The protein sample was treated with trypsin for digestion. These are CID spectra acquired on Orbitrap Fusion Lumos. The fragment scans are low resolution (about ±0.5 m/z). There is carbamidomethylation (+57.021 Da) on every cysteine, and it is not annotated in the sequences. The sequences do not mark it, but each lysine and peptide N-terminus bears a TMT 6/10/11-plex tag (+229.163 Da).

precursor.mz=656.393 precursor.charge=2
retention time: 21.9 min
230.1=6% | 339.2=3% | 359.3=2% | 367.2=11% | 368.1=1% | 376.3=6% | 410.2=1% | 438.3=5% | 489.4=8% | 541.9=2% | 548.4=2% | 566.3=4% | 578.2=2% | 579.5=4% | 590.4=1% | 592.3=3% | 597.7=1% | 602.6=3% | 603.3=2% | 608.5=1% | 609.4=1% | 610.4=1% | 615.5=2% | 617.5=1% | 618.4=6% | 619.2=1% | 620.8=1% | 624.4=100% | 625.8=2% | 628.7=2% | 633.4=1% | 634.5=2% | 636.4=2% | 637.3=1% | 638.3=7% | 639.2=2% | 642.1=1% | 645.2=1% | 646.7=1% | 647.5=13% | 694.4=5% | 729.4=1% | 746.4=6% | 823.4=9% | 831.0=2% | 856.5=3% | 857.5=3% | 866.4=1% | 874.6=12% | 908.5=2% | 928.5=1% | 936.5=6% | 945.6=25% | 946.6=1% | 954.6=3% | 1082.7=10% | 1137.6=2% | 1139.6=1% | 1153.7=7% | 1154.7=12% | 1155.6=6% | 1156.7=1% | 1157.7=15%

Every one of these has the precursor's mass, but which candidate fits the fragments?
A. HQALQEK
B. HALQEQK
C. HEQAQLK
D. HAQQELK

Option D: HAQQELK.

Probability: 0.99
Matched peaks:
y6: 945.6
p-18^2: 647.5
y5: 874.6
b1: 367.2
b5: 823.4
y2: 489.4
y4: 746.4
y1: 376.3
y3: 618.4
b6: 936.5
b2: 438.3
b4: 694.4
b3: 566.3
y5-18: 856.5
a1: 339.2
y6+i: 946.6
b1+i: 368.1
y3+i: 619.2